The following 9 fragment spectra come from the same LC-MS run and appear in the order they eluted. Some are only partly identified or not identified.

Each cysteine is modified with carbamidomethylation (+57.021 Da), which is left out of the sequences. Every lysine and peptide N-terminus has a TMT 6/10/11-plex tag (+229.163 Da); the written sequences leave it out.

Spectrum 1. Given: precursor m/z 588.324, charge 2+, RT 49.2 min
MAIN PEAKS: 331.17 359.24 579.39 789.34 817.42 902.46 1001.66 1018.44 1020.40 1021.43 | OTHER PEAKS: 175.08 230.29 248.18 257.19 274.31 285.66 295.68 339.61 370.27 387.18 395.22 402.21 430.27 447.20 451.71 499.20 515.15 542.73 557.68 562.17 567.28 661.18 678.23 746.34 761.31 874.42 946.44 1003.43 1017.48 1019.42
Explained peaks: 175.08 = y1; 257.19 = y2-NH3; 274.31 = y2; 331.17 = a1; 359.24 = b1; 370.27 = y3-NH3; 387.18 = y3; 402.21 = a2; 430.27 = b2; 562.17 = a3; 579.39 = parent-H2O(2+); 661.18 = b4; 746.34 = y6; 761.31 = a5; 789.34 = b5; 817.42 = y7; 874.42 = a6; 902.46 = b6; 1001.66 = b7
Best candidate: EACAQIVR (almost certain, 99%)
Mods: only the fixed ones; Elemental formula: C46[13C]4H87N14[15N]O15S; Stretches of unproven order: C3-A4

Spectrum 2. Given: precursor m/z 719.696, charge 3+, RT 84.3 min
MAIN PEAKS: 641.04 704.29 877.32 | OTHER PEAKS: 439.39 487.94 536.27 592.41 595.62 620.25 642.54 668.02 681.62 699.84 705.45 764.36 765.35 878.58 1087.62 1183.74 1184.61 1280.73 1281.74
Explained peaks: 439.39 = b6(2+); 487.94 = b7(2+); 592.41 = y10(2+); 641.04 = y11(2+); 764.36 = b5; 765.35 = b5 isotope; 877.32 = b6; 1183.74 = y10; 1184.61 = y10 isotope; 1280.73 = y11; 1281.74 = y11 isotope
Best candidate: CESTGLPPPQSEIEVER (about even, 60%); or something else (about even, 40%)

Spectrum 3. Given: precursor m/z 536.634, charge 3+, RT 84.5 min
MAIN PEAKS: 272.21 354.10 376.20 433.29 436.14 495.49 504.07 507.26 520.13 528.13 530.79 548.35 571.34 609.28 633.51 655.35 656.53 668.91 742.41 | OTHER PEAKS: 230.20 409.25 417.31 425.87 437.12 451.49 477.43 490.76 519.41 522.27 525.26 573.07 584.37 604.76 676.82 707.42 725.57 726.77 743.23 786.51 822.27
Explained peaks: 272.21 = y2; 354.10 = y6(2+); 409.25 = y3; 451.49 = b7(2+); 477.43 = y8(2+); 522.27 = y4; 530.79 = parent-H2O(3+); 548.35 = y10(2+); 584.37 = b4; 604.76 = y11(2+); 655.35 = b5; 656.53 = b5 isotope; 668.91 = b11(2+); 707.42 = y6; 786.51 = b6; 822.27 = y7
Best candidate: AVLAAMDGQLHPR (almost certain, 99%)
Mods: only the fixed ones; Elemental formula: C67[13C]4H119N20[15N]O19S; Stretches of unproven order: A1-V2, G8-Q9, P12-R13

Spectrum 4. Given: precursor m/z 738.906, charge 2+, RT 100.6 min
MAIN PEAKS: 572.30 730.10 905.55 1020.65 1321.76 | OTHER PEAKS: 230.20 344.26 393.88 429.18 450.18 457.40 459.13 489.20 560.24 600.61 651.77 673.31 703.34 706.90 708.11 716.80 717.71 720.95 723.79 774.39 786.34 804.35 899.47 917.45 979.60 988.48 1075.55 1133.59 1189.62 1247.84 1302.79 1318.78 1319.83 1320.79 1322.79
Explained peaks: 344.26 = b1; 429.18 = a2; 457.40 = b2; 489.20 = y4; 560.24 = y5; 572.30 = b3; 673.31 = y6; 703.34 = b4; 730.10 = parent-H2O(2+); 774.39 = y7; 786.34 = b5-H2O; 804.35 = b5; 899.47 = b6-H2O; 905.55 = y8; 917.45 = b6; 988.48 = b7; 1020.65 = y9; 1075.55 = b8; 1133.59 = y10; 1189.62 = b9; 1302.79 = b10
Best candidate: NLDMTLASNLR (almost certain, 99%)
Mods: only the fixed ones; Elemental formula: C59[13C]4H110N17[15N]O20S; Stretches of unproven order: none

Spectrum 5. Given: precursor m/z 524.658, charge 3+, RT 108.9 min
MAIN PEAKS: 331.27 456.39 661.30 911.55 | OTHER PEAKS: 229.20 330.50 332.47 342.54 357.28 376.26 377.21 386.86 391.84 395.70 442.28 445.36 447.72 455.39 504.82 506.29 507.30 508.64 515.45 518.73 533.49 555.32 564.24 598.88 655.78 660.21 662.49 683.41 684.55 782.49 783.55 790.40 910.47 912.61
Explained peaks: 331.27 = y4(2+); 376.26 = y1; 377.21 = y1 isotope; 391.84 = b5(2+); 395.70 = y5(2+); 456.39 = b6(2+) or b2; 504.82 = b7(2+); 507.30 = y2; 518.73 = parent-H2O(3+); 533.49 = b8(2+); 555.32 = b3; 564.24 = y3; 598.88 = b9(2+); 661.30 = y4; 662.49 = y4 isotope; 683.41 = b4; 684.55 = b4 isotope; 782.49 = b5; 783.55 = b5 isotope; 790.40 = y5; 911.55 = b6; 912.61 = b6 isotope
Best candidate: LLVQVEPGMK (almost certain, 99%)
Mods: only the fixed ones; Elemental formula: C66[13C]8H128N14[15N]2O18S; Stretches of unproven order: L1-V3

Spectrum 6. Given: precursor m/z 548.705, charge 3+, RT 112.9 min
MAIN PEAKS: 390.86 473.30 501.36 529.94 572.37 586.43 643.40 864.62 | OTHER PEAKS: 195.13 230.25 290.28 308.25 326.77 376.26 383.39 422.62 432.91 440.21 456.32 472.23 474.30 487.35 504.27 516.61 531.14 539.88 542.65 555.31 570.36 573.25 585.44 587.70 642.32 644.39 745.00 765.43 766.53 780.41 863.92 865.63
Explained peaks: 376.26 = y1; 383.39 = b5(2+); 390.86 = y5(2+); 432.91 = b6(2+); 440.21 = y6(2+); 473.30 = y2; 474.30 = y2 isotope; 501.36 = b7(2+); 529.94 = b8(2+); 555.31 = b3; 586.43 = y3; 643.40 = y4; 644.39 = y4 isotope; 765.43 = b5; 766.53 = b5 isotope; 780.41 = y5; 864.62 = b6; 865.63 = b6 isotope
Best candidate: LLVPIVHGLPK (almost certain, 99%)
Mods: only the fixed ones; Elemental formula: C74[13C]8H140N16[15N]2O16; Stretches of unproven order: L1-V3, P4-I5

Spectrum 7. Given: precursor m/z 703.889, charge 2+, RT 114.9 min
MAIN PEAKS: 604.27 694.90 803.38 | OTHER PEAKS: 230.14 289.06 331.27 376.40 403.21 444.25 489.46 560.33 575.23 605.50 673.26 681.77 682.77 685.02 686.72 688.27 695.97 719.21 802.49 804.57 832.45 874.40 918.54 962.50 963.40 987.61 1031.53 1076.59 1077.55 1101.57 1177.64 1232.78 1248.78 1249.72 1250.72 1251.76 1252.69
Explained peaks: 289.06 = y2-NH3; 331.27 = b1; 403.21 = y3-NH3; 444.25 = b2; 575.23 = b3; 604.27 = y5; 688.27 = b4; 694.90 = parent-H2O(2+); 719.21 = y6; 803.38 = b5; 804.57 = b5 isotope; 832.45 = y7; 874.40 = b6; 963.40 = y8; 987.61 = b7; 1076.59 = y9; 1077.55 = y9 isotope; 1101.57 = b8; 1232.78 = b9
Best candidate: TLMLDAINMR (almost certain, 99%)
Mods: only the fixed ones; Elemental formula: C57[13C]4H108N15[15N]O17S2; Stretches of unproven order: none

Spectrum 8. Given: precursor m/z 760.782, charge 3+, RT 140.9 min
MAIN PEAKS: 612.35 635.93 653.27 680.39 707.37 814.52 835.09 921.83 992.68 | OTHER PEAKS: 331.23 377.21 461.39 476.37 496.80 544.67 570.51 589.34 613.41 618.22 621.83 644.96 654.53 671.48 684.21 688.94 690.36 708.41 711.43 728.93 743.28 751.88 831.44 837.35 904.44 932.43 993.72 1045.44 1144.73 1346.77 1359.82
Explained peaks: 331.23 = b1; 461.39 = y8(2+); 496.80 = y9(2+); 612.35 = y5; 613.41 = y5 isotope; 635.93 = b11-H2O(2+); 644.96 = b11(2+); 653.27 = b4; 671.48 = b12-H2O(2+); 680.39 = b12(2+); 688.94 = y13(2+); 711.43 = y6; 728.93 = b13(2+); 814.52 = y16(2+); 835.09 = b15(2+); 904.44 = b7; 921.83 = y8; 992.68 = y9; 993.72 = y9 isotope; 1359.82 = b12 or y13-NH3
Best candidate: TPPQPPGPSSLAPLVPLLNR (highly likely, 90%)
Mods: only the fixed ones; Elemental formula: C102[13C]4H175N26[15N]O28; Stretches of unproven order: P2-Q4, P5-G7, P8-L11, P16-R20

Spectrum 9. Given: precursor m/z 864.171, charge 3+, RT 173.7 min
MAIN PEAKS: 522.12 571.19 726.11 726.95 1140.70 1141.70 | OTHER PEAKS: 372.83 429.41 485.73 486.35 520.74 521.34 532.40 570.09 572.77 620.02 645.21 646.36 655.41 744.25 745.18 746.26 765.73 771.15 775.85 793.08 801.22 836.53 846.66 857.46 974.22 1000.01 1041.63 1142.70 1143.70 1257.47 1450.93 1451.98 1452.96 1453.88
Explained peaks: 372.83 = b5(2+); 429.41 = b6(2+); 485.73 = b7(2+); 521.34 = b8(2+); 655.41 = b4-H2O; 726.11 = y14(2+); 775.85 = y15(2+); 857.46 = b6; 1041.63 = b8; 1140.70 = b9; 1450.93 = y14
Best candidate: DINTAIIAVPPPAAGPAFLPFLR (highly likely, 90%)
Mods: only the fixed ones; Elemental formula: C121[13C]4H197N28[15N]O30; Stretches of unproven order: D1-A5, P10-R23

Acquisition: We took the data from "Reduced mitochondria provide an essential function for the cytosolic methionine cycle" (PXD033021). In terms of species, the sample is from Paratrimastix pyriformis. Recorded for this sample: material: cells; tmt channels: differential centrifugation subcellular fractions (LOPIT). Digestion was done with trypsin. Instrument used: Orbitrap Fusion. Fragmentation used: CID. MS2 resolution: low (0.5 m/z tolerance).